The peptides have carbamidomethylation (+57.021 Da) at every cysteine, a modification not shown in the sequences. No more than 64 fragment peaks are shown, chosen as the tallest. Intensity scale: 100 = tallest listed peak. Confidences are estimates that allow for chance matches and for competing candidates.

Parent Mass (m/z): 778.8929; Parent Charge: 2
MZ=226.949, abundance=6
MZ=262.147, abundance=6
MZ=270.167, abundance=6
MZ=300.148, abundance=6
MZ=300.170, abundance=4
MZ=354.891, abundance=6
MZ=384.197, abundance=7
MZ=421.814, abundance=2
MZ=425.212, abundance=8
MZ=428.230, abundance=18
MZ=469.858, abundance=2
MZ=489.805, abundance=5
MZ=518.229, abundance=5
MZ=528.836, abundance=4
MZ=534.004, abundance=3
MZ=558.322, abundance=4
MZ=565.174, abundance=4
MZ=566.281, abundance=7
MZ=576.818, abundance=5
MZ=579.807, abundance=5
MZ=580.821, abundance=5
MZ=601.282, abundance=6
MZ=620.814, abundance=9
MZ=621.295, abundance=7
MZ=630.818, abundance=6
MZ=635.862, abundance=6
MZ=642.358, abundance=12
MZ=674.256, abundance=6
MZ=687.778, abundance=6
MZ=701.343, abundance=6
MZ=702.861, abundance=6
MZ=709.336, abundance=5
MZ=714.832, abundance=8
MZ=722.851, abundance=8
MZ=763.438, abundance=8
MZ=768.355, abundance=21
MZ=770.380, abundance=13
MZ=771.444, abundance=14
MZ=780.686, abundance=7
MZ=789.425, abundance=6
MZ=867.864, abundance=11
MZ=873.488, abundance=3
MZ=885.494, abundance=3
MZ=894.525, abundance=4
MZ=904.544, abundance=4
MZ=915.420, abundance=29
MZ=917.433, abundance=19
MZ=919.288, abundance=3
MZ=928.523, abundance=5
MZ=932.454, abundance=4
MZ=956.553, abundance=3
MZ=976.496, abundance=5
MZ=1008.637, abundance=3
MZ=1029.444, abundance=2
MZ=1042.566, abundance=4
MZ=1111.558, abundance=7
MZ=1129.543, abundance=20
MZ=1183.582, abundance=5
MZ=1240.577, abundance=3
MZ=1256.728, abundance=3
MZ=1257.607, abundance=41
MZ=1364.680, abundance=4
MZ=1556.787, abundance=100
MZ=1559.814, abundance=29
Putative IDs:
1. LWQK(+86.04)FLDDYSR [highly likely]
Mods: hydroxyisobutyrylation on K4 | Mass error: +2.7 ppm | Intensity explained: 31% | Cleavages seen: 6 of 10 | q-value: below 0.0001 | Observed mass: 1555.771 Da | Order not fixed by the main ion series: L1-W2, L6-D8, S10-R11
Assignments: 262.147 -> y2, 300.170 -> b2, 425.212 -> y3, 428.230 -> b3, 642.358 -> b4, 768.355 -> y6, 770.380 -> parent-NH3^2+, 789.425 -> b5, 885.494 -> b6-NH3, 915.420 -> y7, 1129.543 -> y8, 1240.577 -> y9-NH3, 1257.607 -> y9

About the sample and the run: The sample was taken from Mus musculus. Recorded for this sample: material: kidney. Digestion of the proteins employed trypsin. Data acquired on timsTOF Pro. The software merged each recognised isotope cluster into one peak at charge 1.